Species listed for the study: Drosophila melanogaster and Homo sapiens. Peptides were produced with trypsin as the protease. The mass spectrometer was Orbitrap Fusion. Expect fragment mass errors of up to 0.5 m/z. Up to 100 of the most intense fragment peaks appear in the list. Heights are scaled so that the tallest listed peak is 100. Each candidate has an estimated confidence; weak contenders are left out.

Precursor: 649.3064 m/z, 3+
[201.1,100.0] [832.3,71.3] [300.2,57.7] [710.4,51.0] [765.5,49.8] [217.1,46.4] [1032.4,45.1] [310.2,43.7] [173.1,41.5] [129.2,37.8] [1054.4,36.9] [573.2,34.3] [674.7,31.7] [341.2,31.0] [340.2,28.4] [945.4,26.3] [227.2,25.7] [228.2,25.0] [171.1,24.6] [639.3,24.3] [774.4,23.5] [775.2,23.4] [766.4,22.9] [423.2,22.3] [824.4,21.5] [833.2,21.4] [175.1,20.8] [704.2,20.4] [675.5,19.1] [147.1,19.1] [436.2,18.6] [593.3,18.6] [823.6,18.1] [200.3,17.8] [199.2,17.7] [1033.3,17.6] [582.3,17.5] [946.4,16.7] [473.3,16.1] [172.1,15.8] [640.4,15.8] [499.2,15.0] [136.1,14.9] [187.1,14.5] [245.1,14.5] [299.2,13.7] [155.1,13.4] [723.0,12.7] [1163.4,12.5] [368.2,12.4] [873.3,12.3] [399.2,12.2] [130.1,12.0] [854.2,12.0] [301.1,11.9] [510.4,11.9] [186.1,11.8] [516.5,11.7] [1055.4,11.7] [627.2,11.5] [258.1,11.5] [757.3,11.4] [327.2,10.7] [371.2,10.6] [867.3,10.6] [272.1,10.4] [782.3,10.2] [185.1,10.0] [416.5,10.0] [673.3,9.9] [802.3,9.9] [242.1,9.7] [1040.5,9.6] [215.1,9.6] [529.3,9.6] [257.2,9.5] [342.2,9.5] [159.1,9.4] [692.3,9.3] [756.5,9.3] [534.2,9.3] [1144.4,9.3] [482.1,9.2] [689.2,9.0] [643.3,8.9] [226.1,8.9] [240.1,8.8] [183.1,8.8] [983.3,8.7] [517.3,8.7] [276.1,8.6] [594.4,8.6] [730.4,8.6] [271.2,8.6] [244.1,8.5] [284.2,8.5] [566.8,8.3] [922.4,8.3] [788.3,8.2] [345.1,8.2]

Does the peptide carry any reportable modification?
Yes, list carbamidomethylation on C16.

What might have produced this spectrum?
AEVVQAANMSLGAMHC[+57.0215]TR (99%)

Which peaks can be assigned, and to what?
* 175.1 = y1
* 276.1 = y2
* 436.2 = y3
* 573.2 = y4
* 704.2 = y5
* 775.2 = y6
* 832.3 = y7
* 945.4 = y8
* 1032.4 = y9
* 1163.4 = y10
* 582.3 = y10^2
* 639.3 = y11^2
* 674.7 = y12^2
* 710.4 = y13^2
* 774.4 = y14^2
* 873.3 = y16^2
* 201.1 = b2
* 300.2 = b3
* 399.2 = b4
* 258.1 = y2-18
* 983.3 = b10-18
* 173.1 = a2
* 272.1 = a3
* 371.2 = a4
* 499.2 = a5
* 833.2 = y7+i
* 946.4 = y8+i
* 1033.3 = y9+i

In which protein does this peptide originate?
LIM domain-containing protein (stck, Q8INQ9, Drosophila melanogaster), residues 6 to 23.

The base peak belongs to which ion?
m/z 201.1 is b2: the first 2 residues (AE), charge 1+.